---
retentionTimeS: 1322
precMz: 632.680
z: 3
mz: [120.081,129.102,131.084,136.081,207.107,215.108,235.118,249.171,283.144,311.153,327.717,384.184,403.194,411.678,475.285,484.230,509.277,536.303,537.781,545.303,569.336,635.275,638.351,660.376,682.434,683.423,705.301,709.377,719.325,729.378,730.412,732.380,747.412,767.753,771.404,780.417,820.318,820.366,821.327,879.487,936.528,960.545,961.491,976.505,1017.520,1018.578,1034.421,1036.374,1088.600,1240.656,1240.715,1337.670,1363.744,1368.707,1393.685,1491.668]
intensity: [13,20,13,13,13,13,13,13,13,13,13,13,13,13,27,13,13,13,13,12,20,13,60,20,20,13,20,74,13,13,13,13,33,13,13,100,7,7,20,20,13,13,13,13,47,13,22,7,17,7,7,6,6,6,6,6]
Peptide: IKNNVIYDGVAAYGISAK
Confidence in the match: 90%
Matched intensity: 42% | Cleavages seen: 8 of 17 | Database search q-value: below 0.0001 | Neutral mass: 1895.018 Da
Peak assignments:
y1-H2O 129.10
y5 475.29
b9^2 509.28
b5 569.34
y6 638.35
b6 682.43
y7 709.38
y8 780.42
y9 879.49
y10 936.53
b9 1017.52
b12-H2O 1240.66

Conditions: Proteolysis was carried out with trypsin. Run on TripleTOF 6600+.